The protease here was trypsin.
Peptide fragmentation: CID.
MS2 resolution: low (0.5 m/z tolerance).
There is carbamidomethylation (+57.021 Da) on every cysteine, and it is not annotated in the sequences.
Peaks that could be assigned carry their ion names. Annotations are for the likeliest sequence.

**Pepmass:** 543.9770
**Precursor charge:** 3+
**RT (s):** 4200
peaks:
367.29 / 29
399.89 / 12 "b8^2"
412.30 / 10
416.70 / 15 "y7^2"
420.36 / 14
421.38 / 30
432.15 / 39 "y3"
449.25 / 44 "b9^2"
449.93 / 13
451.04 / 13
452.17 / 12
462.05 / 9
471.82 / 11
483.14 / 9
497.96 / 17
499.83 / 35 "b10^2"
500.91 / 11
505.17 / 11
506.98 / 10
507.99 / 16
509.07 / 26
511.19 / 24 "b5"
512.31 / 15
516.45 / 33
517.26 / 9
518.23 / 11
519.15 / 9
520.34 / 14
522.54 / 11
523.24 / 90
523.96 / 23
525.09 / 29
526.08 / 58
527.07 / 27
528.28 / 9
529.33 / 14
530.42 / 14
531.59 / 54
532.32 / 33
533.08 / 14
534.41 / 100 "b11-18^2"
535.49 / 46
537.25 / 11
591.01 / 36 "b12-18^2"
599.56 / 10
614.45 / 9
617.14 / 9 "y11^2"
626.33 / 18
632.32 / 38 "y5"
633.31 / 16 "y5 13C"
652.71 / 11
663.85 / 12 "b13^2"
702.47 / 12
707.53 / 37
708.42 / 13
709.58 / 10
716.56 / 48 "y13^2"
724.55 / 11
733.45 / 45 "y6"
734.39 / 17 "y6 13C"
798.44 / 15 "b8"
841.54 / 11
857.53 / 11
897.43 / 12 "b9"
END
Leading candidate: VVQALSSLVTSLQER
Conf.: firm
Modifications: none
Calculated mass: 1628.9097 Da
Error: -0.3 ppm
Matched intensity: 36%
Cleavages seen: 8 of 14
Order not fixed by the main ion series: Q3-A4, S6-L8, S11-L12, E14-R15